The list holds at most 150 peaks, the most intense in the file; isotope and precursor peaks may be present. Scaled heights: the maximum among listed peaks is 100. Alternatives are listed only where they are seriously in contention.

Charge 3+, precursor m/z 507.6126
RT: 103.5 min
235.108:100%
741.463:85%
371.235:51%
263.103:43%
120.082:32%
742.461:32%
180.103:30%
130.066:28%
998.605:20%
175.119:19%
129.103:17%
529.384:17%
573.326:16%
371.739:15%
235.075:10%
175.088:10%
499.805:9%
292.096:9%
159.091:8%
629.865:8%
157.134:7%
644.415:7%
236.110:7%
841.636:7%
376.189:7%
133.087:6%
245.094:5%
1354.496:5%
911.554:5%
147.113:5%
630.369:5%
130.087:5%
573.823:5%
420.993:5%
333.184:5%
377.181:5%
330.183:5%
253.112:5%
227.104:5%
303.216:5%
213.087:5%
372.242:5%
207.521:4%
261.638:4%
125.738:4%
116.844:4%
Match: DFLM(+15.99)SGLPDLLKR (99%)
Modifications: oxidation on M4
Monoisotopic mass: 1519.8069 Da
Matched intensity: 74%
Stretches of unproven order: D1-F2, S5-L7
Annotated peaks: y1 175.12, y2 303.22, y4 529.38, y5 644.42, y6 741.46, y6++ 371.24, y9 998.61, y9++ 499.81, y10++ 573.33, y11++ 629.87, b2 263.10, b3 376.19, b2-H2O 245.09, a2 235.11, internal PD 213.09, internal M(+15.99)S 235.08, internal M(+15.99)SG 292.10, imm F 120.08, a2 iso1 236.11, y6++ iso1 371.74, y6++ iso2 372.24, y10++ iso1 573.82, y11++ iso1 630.37, y6 iso1 742.46

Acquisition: This one is from Homo sapiens. The digestion used trypsin. Method used for fragmentation: HCD.